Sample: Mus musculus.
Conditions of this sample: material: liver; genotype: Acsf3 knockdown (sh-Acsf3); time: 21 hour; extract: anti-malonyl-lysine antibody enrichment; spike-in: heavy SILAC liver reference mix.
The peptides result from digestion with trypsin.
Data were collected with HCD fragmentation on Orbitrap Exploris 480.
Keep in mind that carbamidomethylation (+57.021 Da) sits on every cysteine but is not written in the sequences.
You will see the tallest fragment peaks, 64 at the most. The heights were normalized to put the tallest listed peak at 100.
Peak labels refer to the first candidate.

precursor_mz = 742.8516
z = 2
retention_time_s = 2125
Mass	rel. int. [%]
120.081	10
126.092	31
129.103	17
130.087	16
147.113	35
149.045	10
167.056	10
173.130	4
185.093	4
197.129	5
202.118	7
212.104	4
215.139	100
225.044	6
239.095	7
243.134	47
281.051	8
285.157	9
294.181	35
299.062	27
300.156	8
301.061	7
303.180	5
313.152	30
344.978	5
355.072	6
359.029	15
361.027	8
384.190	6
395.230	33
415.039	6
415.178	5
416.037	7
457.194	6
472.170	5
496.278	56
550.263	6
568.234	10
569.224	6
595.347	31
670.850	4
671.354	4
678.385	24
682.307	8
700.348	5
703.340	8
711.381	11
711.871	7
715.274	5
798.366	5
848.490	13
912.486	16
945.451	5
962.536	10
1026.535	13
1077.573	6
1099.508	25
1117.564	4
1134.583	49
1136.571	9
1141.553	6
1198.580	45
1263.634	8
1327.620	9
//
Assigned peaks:
147.113  y1
294.181  y2
395.230  y3
496.278  y4
595.347  y5
243.134  b2
300.156  b3
415.178  b4
129.103  y1-H2O
130.087  y1-NH3
678.385  y6-CH4SO
215.139  a2
120.081  immonium F
Possible sequences:
* LEGDNK[Malonyl]M[Oxidation]VTTFK (almost certain, 99%)
Modifications: malonylation on K6 and oxidation on M7; Precursor error: +1.5 ppm; Share of listed intensity explained: 44%; Bond coverage: 8 of 11; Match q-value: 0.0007; Protein's organism: Mus musculus; Residues whose order the peaks leave open: L1-E2, N5-M7